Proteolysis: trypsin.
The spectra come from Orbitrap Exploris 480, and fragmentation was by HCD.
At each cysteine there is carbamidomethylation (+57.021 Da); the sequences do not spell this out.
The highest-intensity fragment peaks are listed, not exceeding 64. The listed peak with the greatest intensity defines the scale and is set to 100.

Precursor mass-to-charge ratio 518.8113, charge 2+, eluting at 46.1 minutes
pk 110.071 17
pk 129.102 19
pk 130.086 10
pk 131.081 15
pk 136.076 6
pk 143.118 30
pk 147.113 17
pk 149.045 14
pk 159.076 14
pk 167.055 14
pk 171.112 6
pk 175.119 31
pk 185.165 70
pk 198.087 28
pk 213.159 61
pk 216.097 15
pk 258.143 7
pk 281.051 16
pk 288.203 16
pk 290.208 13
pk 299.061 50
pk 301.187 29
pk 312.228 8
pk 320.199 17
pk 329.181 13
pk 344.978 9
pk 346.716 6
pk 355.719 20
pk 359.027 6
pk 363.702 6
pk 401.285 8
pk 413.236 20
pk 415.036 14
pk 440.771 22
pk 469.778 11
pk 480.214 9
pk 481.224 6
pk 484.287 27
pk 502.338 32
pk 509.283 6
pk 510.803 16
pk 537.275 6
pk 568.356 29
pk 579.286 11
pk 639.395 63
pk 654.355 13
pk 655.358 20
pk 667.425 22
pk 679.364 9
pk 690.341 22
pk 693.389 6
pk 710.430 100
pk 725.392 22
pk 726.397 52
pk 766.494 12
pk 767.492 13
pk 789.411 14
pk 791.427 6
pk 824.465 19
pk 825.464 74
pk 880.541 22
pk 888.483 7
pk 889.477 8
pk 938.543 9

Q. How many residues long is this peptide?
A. Residue count: 10.

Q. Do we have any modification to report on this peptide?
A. No, none.

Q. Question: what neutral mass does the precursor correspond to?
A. 1035.608 Da, where the mass equals 2 times (m/z − 1.00728).

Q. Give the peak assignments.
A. [(147.11, "y1"), (654.36, "y6"), (725.39, "y7"), (824.47, "y8"), (213.16, "b2"), (312.23, "b3"), (129.10, "y1-H2O"), (130.09, "y1-NH3"), (185.17, "a2"), (110.07, "Imm-H")]

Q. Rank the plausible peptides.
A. VLVAGHDVVK
Match confidence: near certain, 99%
Not ruled out: n/a
Probably mixed in: RILQGVVVGDKNEK (3+, m/z 518.97): b5 568.36, b6 667.43, y6 690.34, b7 766.49, y7 789.41, y8 888.48